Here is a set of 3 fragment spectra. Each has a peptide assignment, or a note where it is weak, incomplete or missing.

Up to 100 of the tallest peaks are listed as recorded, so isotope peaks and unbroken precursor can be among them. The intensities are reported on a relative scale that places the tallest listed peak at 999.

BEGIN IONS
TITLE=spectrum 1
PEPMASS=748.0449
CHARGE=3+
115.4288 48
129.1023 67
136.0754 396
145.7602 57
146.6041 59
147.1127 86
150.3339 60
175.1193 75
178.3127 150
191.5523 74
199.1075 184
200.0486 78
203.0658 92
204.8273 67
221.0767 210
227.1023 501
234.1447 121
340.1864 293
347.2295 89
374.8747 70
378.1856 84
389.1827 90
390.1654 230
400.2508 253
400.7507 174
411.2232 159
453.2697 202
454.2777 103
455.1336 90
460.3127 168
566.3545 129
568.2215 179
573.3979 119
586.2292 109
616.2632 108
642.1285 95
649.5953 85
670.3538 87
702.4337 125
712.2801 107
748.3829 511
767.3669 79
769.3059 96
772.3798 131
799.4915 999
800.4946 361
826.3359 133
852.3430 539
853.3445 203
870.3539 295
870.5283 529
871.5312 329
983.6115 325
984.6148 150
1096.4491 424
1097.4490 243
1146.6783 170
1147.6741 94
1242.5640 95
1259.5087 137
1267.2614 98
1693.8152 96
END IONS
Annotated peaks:
mz,ion
147.1127,y1
234.1447,y2
347.2295,y3
460.3127,y4
573.3979,y5
702.4337,y6
799.4915,y7
400.2508,y7++
870.5283,y8
983.6115,y9
1146.6783,y10
712.2801,b5
769.3059,b6
870.3539,b7
1096.4491,b9
1259.5087,b10
129.1023,y1-H2O
772.3798,b7-H3PO4
852.3430,b7-H2O
199.1075,internal-TP
227.1023,internal-PE
340.1864,internal-PEI
390.1654,internal-PEY
411.2232,internal-LAPE
453.2697,internal-PEII
455.1336,internal-T[Phospho]LC[Carbamidomethyl]
566.3545,internal-PEIIL
136.0754,Y immonium
400.7507,y7++ isotope
454.2777,internal-PEII isotope
800.4946,y7 isotope
853.3445,b7-H2O isotope
871.5312,y8 isotope
984.6148,y9 isotope
1097.4490,b9 isotope
1147.6741,y10 isotope
Plausible peptides:
* TRT[Phospho]LC[Carbamidomethyl]GTPEYLAPEIILSK - 0.75
* T[Phospho]RTLC[Carbamidomethyl]GTPEYLAPEIILSK - 0.25

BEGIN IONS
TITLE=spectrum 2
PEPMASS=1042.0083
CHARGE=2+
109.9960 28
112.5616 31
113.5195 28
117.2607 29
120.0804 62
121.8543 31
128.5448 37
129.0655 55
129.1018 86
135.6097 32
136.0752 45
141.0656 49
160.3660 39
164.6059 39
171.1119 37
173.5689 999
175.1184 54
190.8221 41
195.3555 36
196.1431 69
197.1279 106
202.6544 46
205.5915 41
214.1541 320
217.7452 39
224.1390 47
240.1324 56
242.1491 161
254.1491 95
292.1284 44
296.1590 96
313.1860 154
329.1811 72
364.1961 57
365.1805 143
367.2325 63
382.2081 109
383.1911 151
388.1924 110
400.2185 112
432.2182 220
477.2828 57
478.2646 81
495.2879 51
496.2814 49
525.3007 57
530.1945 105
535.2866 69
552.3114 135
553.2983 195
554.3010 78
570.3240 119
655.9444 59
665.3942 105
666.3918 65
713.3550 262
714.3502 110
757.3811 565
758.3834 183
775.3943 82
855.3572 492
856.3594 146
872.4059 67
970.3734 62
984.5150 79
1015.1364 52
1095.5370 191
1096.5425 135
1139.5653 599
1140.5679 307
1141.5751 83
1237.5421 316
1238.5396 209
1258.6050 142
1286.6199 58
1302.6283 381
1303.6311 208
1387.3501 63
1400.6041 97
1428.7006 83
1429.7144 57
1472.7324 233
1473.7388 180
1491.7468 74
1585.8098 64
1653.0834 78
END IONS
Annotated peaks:
mz,ion
175.1184,y1
530.1945,y4
855.3572,y7
1237.5421,y11
1400.6041,y12
242.1491,b2
313.1860,b3
400.2185,b4
570.3240,b6
432.2182,y4-H3PO4
757.3811,y7-H3PO4
872.4059,y8-H3PO4
1139.5653,y11-H3PO4
1302.6283,y12-H3PO4
1472.7324,y14-H3PO4
1585.8098,y15-H3PO4
224.1390,b2-H2O
296.1590,b3-NH3
382.2081,b4-H2O
383.1911,b4-NH3
495.2879,b5-H2O
552.3114,b6-H2O
553.2983,b6-NH3
665.3942,b7-H2O
214.1541,a2
171.1119,internal-LG
329.1811,internal-ASLG
136.0752,Y immonium
554.3010,b6-NH3 isotope
666.3918,b7-H2O isotope
758.3834,y7-H3PO4 isotope
856.3594,y7 isotope
1140.5679,y11-H3PO4 isotope
1141.5751,y11-H3PO4 2nd isotope
1238.5396,y11 isotope
1303.6311,y12-H3PO4 isotope
1473.7388,y14-H3PO4 isotope
Plausible peptides:
* QIASLGIYPAVDPLDSTS[Phospho]R - 0.55
* QIASLGIYPAVDPLDS[Phospho]TSR - 0.35
* QIASLGIYPAVDPLDST[Phospho]SR - 0.10

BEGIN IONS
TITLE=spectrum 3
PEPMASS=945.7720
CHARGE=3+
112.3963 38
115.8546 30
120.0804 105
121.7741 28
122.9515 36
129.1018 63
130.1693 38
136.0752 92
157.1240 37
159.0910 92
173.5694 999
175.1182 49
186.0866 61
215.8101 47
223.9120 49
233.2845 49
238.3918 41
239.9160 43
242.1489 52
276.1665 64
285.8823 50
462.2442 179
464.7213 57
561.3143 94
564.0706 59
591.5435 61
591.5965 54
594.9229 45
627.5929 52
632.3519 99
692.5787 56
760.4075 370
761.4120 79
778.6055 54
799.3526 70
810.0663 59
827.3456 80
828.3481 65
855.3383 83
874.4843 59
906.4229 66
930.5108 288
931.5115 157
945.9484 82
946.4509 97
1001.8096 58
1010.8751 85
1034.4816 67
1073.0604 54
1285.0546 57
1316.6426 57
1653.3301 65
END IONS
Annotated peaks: no assignments
Plausible peptides: unidentified

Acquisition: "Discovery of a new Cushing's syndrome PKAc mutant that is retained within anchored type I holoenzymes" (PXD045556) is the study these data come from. The study's record names Escherichia coli and Homo sapiens.